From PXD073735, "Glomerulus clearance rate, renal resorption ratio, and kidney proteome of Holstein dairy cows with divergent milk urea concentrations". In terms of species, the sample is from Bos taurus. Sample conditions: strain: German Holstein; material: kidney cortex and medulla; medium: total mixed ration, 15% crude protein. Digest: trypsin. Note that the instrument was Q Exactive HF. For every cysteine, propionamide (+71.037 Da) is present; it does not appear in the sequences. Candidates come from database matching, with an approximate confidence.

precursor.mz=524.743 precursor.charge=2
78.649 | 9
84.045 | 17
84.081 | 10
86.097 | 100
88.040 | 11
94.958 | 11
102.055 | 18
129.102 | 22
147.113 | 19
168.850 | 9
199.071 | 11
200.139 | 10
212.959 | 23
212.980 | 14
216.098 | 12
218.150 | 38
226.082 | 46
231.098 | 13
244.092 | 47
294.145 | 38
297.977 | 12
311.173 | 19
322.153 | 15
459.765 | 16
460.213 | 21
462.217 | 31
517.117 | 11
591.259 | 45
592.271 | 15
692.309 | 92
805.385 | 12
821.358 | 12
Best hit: ENITEDEAK (confident, 99%)
Mods: none
Share of listed intensity explained: 72%
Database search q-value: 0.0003
Observed mass: 1047.471 Da
Order not fixed by the main ion series: D6-E7
Assigned peaks: imm E-H2O (84.045); imm K-NH3 (84.081); imm L/I (86.097); imm D (88.040); a1 (102.055); y1-H2O (129.102); y1 (147.113); y2-H2O (200.139); a2 (216.098); y2 (218.150); b2-H2O (226.082); internal TE (231.098); b2 (244.092); y8++ (460.213); y4 (462.217); y5 (591.259); y6 (692.309); y7 (805.385)